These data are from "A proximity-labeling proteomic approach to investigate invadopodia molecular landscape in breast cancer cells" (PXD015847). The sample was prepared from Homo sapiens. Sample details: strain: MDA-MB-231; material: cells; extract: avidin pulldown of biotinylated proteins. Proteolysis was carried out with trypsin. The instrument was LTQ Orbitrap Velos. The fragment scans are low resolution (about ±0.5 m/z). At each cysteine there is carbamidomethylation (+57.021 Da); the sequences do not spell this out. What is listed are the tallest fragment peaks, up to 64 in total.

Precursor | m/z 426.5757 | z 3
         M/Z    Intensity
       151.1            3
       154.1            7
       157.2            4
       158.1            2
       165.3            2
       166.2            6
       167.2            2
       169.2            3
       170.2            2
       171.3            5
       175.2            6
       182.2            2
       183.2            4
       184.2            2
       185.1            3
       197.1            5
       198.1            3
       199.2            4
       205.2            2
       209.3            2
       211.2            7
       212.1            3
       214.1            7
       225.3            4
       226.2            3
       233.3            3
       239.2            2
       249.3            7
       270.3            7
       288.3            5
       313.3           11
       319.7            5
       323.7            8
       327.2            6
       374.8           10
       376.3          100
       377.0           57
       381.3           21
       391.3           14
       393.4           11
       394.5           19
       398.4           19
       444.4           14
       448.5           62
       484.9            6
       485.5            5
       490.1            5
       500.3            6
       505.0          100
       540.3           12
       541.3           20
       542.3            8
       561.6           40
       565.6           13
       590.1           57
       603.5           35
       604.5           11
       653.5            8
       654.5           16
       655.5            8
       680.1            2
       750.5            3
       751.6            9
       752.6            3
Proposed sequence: RLQQYVPFAR
Match probability: 0.75
Alternative assignments: something unlisted - 0.25
Precursor neutral mass: 1276.705 Da
Interpreted peaks: 175.2 (y1 +R), 393.4 (y3 +FA), 377.0 (y6^2 +YVP), 505.0 (y8^2 +QQ), 561.6 (y9^2 +L), 270.3 (b2 +RL), 398.4 (b3 +Q), 394.5 (b6^2 +QYV), 381.3 (b3-17)